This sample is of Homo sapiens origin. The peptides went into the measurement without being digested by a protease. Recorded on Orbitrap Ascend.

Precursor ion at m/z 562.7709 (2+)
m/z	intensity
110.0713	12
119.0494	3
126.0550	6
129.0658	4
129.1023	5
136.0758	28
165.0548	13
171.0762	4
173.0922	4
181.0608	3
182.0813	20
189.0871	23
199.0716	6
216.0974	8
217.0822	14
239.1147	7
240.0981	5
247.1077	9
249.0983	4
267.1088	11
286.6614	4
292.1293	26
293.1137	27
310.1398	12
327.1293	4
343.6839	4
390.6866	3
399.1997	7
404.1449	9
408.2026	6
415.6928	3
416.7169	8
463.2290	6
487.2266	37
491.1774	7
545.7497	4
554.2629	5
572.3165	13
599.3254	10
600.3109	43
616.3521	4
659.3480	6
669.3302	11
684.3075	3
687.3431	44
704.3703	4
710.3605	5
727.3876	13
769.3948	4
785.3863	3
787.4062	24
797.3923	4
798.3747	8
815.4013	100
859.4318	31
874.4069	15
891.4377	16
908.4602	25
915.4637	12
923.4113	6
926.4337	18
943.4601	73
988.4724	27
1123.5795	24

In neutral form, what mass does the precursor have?
1123.527 Da, obtained as 2 × (m/z − 1.00728).

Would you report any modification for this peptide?
Nope.

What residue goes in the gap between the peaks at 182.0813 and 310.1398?
It works out to 128.0585, which fits glutamine (Q) (residue mass 128.0586).

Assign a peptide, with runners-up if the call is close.
SENRISQQY (99%)

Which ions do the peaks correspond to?
182.0813 is y1; 310.1398 is y2; 908.4602 is y7; 217.0822 is b2; 487.2266 is b4; 600.3109 is b5; 687.3431 is b6; 815.4013 is b7; 408.2026 is b7++; 943.4601 is b8; 292.1293 is y2-H2O; 293.1137 is y2-NH3; 891.4377 is y7-NH3; 199.0716 is b2-H2O; 669.3302 is b6-H2O; 797.3923 is b7-H2O; 798.3747 is b7-NH3; 399.1997 is b7-H2O++; 926.4337 is b8-NH3; 463.2290 is b8-H2O++; 189.0871 is a2; 572.3165 is a5; 659.3480 is a6; 787.4062 is a7; 915.4637 is a8; 554.2629 is prec-NH3++; 216.0974 is internal SQ; 136.0758 is immonium Y

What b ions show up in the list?
b2, b4, b5, b6, b7 and b8.

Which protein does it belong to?
Gasdermin-B (GSDMB, Q8TAX9), residues 121 to 129.

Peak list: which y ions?
y1, y2 and y7.

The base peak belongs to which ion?
The m/z 815.4013 peak is b7, meaning the first 7 residues (SENRISQ), charge 1+.